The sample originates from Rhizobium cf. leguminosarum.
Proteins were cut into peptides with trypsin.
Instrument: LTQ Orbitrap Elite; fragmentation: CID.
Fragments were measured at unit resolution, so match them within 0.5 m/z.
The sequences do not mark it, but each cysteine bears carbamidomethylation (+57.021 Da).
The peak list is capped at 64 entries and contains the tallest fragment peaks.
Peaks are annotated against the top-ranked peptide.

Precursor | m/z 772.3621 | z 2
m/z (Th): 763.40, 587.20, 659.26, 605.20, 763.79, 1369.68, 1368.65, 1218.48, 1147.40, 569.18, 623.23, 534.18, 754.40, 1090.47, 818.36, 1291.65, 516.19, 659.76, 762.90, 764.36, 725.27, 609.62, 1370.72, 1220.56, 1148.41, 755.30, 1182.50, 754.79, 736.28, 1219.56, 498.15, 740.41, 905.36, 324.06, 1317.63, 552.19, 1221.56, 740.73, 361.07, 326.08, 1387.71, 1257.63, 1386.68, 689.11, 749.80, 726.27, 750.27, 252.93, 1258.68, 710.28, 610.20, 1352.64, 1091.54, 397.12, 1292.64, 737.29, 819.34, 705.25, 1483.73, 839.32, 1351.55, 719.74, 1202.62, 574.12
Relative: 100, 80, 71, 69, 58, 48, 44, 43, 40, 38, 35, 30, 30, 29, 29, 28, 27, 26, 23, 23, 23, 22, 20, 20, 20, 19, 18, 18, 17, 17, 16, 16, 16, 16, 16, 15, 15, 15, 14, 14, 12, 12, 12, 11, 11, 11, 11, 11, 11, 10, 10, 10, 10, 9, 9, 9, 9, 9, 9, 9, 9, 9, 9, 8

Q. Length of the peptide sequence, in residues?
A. Residues: 15.

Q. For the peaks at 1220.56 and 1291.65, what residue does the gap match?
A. For a gap of 71.09, the match is alanine (A), with residue mass 71.04.

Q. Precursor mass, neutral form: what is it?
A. Evaluating 2 × (m/z − 1.00728) gives 1542.710 Da.

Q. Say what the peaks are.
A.
y3 +APH 324.06
y8 905.36
y10 +GQ 1090.47
y11 +G 1147.40
y11(2+) 574.12
y12 +A 1218.48
y13 +V 1317.63
y13(2+) 659.26
b12 1220.56
b13 +A 1291.65
b12-18 1202.62
a8 740.41
parent-18(2+) 763.40
y10+i 1091.54
y11+i 1148.41
y12+i 1219.56
b12+i 1221.56
b13+i 1292.64

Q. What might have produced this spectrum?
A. IIVAGGQESM(ox)SMAPH
Chance of being right: 0.85
Lower-ranked matches: IIVAGGQESMSM(ox)APH (prob. 0.15)

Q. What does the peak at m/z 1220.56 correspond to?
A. Identity of m/z 1220.56: b12 - the first 12 residues (IIVAGGQESMSM), charge 1+.

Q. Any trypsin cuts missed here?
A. No, none.

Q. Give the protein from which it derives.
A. Beta-ketothiolase (A4U53_29915, A0A179BF71, Rhizobium leguminosarum), residues 111 to 125; it is shared, with other genes numbering 15.